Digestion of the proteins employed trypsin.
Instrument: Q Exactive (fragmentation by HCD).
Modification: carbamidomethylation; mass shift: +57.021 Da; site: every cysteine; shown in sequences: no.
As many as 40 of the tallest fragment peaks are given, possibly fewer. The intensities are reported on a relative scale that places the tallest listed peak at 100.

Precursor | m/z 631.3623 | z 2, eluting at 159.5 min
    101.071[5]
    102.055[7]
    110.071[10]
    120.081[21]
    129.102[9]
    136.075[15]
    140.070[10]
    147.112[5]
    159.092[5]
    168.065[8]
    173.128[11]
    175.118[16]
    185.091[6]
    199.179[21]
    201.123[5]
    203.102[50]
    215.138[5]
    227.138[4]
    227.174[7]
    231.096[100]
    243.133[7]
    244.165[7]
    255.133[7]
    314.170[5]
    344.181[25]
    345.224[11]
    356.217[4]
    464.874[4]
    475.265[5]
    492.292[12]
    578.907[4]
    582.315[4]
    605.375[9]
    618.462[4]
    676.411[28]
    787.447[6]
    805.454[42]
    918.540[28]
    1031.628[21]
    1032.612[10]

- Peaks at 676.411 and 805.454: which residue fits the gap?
  It works out to 129.043, which fits glutamate (E) (residue mass 129.043).

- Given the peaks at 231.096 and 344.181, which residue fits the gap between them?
  The interval measures 113.085 and matches leucine or isoleucine (L/I), residue mass 113.084.

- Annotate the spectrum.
  175.12 = y1+ | 345.22 = y3+ | 492.29 = y4+ | 605.38 = y5+ | 676.41 = y6+ | 805.45 = y7+ | 918.54 = y8+ | 1031.63 = y9+ | 231.10 = b2+ | 344.18 = b3+ | 475.27 = y4-NH3+ | 787.45 = y7-H2O+ | 203.10 = a2+ | 199.18 = int LI-CO | 215.14 = int EL-CO | 227.17 = int LI | 243.13 = int EL | 314.17 = int IEA | 356.22 = int ELI | 102.06 = immonium E | 120.08 = immonium F

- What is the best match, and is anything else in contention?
  TELIEALFGLR
Assignment confidence: 99%
Runners-up: none found

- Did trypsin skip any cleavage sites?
  No.

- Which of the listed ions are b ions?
  b2 and b3.

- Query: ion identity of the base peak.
  It is b2+ at m/z 231.096: the first 2 residues (TE), charge 1+.